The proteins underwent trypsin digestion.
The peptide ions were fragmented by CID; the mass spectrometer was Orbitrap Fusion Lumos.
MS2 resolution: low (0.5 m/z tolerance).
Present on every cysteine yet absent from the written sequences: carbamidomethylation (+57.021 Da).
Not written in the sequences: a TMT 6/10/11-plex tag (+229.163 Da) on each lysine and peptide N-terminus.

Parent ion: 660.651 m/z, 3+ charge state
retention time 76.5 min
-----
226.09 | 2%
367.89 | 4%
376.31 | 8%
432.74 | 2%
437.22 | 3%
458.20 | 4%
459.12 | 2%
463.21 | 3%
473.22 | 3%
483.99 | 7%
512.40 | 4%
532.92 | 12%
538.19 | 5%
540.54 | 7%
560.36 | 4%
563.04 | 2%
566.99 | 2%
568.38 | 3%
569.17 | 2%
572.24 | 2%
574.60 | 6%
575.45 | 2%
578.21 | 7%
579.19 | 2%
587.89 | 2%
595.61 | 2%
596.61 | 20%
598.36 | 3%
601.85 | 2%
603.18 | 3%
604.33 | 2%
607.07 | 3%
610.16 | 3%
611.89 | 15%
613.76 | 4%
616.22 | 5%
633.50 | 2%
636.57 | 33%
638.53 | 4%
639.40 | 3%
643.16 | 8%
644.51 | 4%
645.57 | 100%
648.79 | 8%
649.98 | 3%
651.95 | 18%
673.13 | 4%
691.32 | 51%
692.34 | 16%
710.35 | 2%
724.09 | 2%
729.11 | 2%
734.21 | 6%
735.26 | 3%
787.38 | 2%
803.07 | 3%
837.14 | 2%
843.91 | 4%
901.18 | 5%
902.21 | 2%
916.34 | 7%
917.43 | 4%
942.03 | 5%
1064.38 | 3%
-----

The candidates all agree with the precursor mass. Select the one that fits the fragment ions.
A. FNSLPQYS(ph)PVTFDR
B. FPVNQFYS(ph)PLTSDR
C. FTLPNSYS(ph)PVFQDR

Option A.

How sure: high, 98%
Peak identities:
- y(3), 437.22
- a(2), 463.21
- y(8)^2, 532.92
- y(4), 538.19
- b(3), 578.21
- b(3) M+1, 579.19
- y(9)^2, 596.61
- y(10)^2, 645.57
- b(4), 691.32
- b(4) M+1, 692.34
- y(6), 734.21
- y(6) M+1, 735.26
- y(7), 901.18
- y(7) M+1, 902.21
- b(6), 916.34
- b(6) M+1, 917.43
- y(8), 1064.38